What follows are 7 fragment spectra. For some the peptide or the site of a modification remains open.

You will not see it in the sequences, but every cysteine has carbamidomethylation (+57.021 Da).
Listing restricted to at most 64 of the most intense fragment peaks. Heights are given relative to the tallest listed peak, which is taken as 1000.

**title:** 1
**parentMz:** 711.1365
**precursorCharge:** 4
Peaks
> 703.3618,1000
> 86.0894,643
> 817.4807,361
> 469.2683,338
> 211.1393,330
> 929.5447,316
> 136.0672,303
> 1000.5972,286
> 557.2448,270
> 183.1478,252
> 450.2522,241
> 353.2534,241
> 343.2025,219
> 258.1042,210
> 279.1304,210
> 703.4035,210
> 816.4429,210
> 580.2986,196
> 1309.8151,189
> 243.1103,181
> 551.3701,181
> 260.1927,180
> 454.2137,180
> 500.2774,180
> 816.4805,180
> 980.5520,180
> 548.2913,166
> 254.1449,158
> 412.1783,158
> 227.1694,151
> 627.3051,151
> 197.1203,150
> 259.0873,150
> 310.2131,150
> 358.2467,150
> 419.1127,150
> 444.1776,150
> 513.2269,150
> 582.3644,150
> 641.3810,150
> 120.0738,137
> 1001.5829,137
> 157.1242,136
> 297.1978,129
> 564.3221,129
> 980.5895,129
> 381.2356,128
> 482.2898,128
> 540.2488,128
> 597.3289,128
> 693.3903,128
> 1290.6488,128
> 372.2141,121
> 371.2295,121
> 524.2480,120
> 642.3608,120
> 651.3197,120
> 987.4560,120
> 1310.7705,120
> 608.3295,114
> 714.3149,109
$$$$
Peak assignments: 703.3618 is y6+; 469.2683 is b4+; 929.5447 is y8+; 816.4429 is y7+; 260.1927 is y2+; 500.2774 is y4-NH3+; 310.2131 is PLV internal; 582.3644 is b5+; 693.3903 is b6-NH3+; 372.2141 is y3-NH3+; 371.2295 is y3-H2O+
Top hit: LLNQLQYCEEAGIPLVAIIGEQELK [0.90]

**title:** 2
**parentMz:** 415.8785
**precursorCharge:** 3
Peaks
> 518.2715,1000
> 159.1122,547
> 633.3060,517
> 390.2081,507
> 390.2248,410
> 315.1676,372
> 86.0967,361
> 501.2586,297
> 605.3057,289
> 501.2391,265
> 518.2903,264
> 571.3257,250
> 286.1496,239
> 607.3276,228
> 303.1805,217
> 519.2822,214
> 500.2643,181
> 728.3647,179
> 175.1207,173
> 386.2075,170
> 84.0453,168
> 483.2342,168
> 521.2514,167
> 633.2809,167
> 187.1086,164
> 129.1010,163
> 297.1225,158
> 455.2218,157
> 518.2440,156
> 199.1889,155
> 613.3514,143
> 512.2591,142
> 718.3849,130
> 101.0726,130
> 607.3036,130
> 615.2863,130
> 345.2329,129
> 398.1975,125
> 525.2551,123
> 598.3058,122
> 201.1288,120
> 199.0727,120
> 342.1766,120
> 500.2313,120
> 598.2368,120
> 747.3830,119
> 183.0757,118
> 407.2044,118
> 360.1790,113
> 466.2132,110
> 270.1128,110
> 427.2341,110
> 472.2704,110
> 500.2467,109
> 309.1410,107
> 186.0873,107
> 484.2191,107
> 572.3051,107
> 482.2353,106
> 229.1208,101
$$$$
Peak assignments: 518.2715 is y4+; 159.1122 is a2+; 633.3060 is y5+; 390.2081 is y3+; 315.1676 is b3+; 86.0967 is imm L/I; 501.2391 is y4-NH3+; 286.1496 is y2-NH3+; 303.1805 is y2+; 500.2643 is y4-H2O+; 728.3647 is b7+; 175.1207 is y1+; 386.2075 is b4+; 84.0453 is imm Q-NH3; 521.2514 is y9-H2O++; 187.1086 is b2+; 101.0726 is imm Q; 615.2863 is y5-H2O+; 427.2341 is QANL internal; 500.2467 is b5+; 186.0873 is AN internal; 482.2353 is b5-H2O+; 229.1208 is LD internal
Top hit: SVQANLDQSQR [0.99]

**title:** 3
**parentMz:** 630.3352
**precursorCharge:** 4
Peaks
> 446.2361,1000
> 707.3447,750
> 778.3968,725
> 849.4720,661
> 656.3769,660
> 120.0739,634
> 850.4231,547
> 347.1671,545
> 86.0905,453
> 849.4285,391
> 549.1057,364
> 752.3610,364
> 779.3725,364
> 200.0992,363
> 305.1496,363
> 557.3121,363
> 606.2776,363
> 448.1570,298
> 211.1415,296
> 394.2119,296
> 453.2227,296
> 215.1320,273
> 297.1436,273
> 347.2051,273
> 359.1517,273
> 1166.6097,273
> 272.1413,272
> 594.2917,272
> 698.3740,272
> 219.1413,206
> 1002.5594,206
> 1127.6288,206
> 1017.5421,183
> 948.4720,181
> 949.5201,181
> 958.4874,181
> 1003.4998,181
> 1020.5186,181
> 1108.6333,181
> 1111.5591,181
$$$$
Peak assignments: 778.3968 is y13++; 850.4231 is b9+; 200.0992 is b3+; 394.2119 is b5+; 594.2917 is y10-H2O++; 958.4874 is b18++; 1020.5186 is b11+; 1111.5591 is y19++
Top hit: AGAPPMPDLLGHRICTDIGKGWR [0.90]

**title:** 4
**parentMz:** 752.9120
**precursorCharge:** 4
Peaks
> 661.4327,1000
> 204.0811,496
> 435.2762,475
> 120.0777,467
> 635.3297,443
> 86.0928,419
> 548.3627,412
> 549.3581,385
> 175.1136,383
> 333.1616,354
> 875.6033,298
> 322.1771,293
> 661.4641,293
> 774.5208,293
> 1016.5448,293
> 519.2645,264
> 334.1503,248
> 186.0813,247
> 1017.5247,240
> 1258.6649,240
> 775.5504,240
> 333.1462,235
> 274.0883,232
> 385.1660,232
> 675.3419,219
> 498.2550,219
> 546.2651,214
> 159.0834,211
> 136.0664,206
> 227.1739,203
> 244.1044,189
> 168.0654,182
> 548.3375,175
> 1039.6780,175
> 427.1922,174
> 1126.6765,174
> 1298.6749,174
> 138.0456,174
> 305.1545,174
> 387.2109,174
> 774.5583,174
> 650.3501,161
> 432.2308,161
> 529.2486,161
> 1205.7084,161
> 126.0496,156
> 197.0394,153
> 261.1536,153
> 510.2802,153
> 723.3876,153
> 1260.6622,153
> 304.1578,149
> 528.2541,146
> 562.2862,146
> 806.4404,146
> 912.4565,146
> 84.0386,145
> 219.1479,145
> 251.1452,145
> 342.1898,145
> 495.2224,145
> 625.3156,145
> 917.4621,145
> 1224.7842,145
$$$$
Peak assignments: 661.4327 is y5+; 435.2762 is y3+; 548.3627 is y4+; 333.1616 is b3+; 774.5208 is y6+; 546.2651 is b5+; 432.2308 is b4+; 529.2486 is b5-NH3+; 1205.7084 is y10-NH3+; 528.2541 is b5-H2O+
Top hit: NAFVNQPTADLHPNGLPPSYTIILLFR [0.90]

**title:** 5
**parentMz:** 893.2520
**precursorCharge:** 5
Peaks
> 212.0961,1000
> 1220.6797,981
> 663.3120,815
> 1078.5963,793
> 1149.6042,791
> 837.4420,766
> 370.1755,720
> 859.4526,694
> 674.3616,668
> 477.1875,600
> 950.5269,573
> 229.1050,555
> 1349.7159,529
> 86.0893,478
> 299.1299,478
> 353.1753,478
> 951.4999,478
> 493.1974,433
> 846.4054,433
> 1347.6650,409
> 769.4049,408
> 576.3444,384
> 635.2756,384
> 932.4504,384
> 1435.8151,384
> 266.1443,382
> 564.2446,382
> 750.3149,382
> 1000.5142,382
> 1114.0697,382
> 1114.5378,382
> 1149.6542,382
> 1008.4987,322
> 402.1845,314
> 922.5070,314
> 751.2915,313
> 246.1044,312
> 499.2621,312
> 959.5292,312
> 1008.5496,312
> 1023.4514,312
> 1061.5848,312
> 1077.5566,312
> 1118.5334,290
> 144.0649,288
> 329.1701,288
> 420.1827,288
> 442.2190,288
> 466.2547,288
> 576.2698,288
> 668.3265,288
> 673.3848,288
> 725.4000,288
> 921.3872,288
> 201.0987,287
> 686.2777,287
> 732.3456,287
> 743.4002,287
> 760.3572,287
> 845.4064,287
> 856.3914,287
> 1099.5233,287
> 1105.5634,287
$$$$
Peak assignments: 1149.6042 is y9+; 674.3616 is y5+; 635.2756 is b5+; 750.3149 is b6+; 1008.4987 is y18++; 1023.4514 is b9+; 1118.5334 is b10-H2O+; 329.1701 is y5-NH3++
Top hit: WSPTYDVSSILTSIQSLLDEPNPNSPANSQAAQLYQENKR [0.60]

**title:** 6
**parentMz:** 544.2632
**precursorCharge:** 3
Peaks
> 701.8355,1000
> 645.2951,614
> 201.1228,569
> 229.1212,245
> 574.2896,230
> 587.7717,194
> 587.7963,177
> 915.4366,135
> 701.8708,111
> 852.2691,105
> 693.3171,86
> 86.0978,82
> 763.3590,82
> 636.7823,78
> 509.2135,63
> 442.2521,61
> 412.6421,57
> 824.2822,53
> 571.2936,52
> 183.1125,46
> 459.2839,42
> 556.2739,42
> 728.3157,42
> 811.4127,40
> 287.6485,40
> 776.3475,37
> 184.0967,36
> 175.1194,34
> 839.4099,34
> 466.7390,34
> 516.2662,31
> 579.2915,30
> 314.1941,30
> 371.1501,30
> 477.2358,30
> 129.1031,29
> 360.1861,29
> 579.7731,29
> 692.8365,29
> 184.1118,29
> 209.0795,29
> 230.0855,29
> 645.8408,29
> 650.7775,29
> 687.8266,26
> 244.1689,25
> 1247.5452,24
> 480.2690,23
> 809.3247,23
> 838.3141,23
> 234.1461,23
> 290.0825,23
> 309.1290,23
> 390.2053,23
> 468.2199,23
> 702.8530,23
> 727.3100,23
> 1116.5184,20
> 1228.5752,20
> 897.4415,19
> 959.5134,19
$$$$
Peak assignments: 701.8355 is y11++; 645.2951 is y10++; 201.1228 is a2+; 229.1212 is b2+; 587.7717 is y9++; 915.4366 is y7-NH3+; 693.3171 is y11-NH3++; 86.0978 is imm L/I; 636.7823 is y10-NH3++; 442.2521 is y3-NH3+; 571.2936 is y4-NH3+; 459.2839 is y3+; 175.1194 is y1+; 466.7390 is y7++; 314.1941 is y2-NH3+; 692.8365 is y11-H2O++
Top hit: DLLDNQSQEEQRR [0.99]

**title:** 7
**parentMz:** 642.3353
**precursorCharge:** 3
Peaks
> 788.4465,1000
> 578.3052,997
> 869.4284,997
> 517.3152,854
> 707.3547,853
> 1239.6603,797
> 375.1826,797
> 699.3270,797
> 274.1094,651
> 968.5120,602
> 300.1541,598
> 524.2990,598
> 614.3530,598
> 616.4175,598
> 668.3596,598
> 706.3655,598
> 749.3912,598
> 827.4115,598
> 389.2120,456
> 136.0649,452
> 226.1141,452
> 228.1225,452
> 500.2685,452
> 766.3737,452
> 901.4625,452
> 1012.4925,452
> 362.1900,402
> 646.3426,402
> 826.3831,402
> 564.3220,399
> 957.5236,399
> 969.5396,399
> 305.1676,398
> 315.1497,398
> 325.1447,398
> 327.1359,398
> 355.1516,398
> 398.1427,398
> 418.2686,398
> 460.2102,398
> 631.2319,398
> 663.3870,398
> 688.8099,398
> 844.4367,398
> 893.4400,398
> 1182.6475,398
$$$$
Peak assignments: 578.3052 is y5+; 869.4284 is y7+; 1239.6603 is y11+; 968.5120 is y8+; 300.1541 is b3+; 668.3596 is y12-NH3++; 706.3655 is y6+; 957.5236 is b9+; 418.2686 is y4+; 844.4367 is b8+; 1182.6475 is y10+
Top hit: ADLWSIGTIVYQCLTGK [0.90]

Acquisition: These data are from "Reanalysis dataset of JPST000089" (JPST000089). The sample is from Homo sapiens. The proteins underwent trypsin digestion. Mass spectrometer used: TripleTOF 5600.